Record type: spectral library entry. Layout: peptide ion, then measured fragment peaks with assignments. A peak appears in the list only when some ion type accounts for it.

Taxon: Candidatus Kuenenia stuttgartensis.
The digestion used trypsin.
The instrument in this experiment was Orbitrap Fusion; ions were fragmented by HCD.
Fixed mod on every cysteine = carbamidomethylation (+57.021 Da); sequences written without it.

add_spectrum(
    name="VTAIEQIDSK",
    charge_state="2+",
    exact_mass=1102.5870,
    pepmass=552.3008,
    peaks={
    129.103: (8, "y1-H2O"),
    145.098: (7, "internal TA-CO"),
    147.114: (6, "y1"),
    157.134: (14, "internal AI-CO"),
    173.093: (8, "internal TA"),
    173.129: (49, "a2"),
    183.114: (34, "b2-H2O"),
    185.129: (6, "internal AI"),
    201.125: (32, "b2"),
    234.146: (22, "y2"),
    240.099: (5, "internal EQ-H2O"),
    254.151: (38, "b3-H2O"),
    258.110: (7, "internal EQ"),
    272.162: (7, "b3"),
    349.173: (18, "y3"),
    357.180: (4, "internal QID"),
    371.194: (8, "internal IEQ"),
    416.726: (5, "y7^2+"),
    442.232: (8, "internal AIEQ"),
    462.258: (17, "y4"),
    572.307: (5, "y5-H2O"),
    573.290: (7, "y5-NH3"),
    590.317: (22, "y5"),
    701.350: (13, "y6-H2O"),
    719.361: (66, "y6"),
    832.445: (48, "y7"),
    903.483: (100, "y8"),
    1004.531: (36, "y9")
}
)
How sure: 0.99

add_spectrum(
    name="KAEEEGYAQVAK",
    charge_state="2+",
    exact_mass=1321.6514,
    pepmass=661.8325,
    peaks={
    129.103: (100, "y1-H2O"),
    218.151: (50, "y2"),
    736.403: (42, "y7"),
    994.490: (42, "y9"),
    1006.452: (63, "b9"),
    1123.531: (60, "y10"),
    1194.569: (84, "y11")
}
)
How sure: 0.99

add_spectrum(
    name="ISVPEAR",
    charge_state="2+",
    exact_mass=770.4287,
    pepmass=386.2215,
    peaks={
    158.093: (8, "y1-NH3"),
    173.130: (17, "a2"),
    175.120: (37, "y1"),
    183.114: (14, "b2-H2O"),
    199.109: (5, "internal PE-CO"),
    201.125: (23, "b2"),
    227.104: (12, "internal PE"),
    229.131: (6, "y2-NH3"),
    236.631: (18, "y4^2+"),
    246.157: (58, "y2"),
    282.183: (5, "b3-H2O"),
    298.141: (7, "internal PEA"),
    375.201: (8, "y3"),
    455.227: (22, "y4-NH3"),
    472.254: (100, "y4"),
    571.323: (26, "y5"),
    658.356: (68, "y6")
}
)
How sure: 0.99

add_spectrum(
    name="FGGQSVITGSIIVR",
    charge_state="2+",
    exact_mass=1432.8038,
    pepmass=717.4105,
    peaks={
    120.081: (15, "immonium F"),
    175.120: (8, "y1"),
    186.088: (4, "internal GQ"),
    205.098: (13, "b2"),
    243.110: (6, "internal GGQ"),
    262.120: (6, "b3"),
    274.189: (4, "y2"),
    387.273: (5, "y3"),
    390.179: (13, "b4"),
    459.200: (4, "b5-H2O"),
    477.212: (4, "b5"),
    558.270: (5, "b6-H2O"),
    587.390: (5, "y5"),
    644.412: (30, "y6"),
    745.460: (65, "y7"),
    858.545: (100, "y8"),
    957.614: (28, "y9"),
    1044.646: (45, "y10")
}
)
How sure: 0.99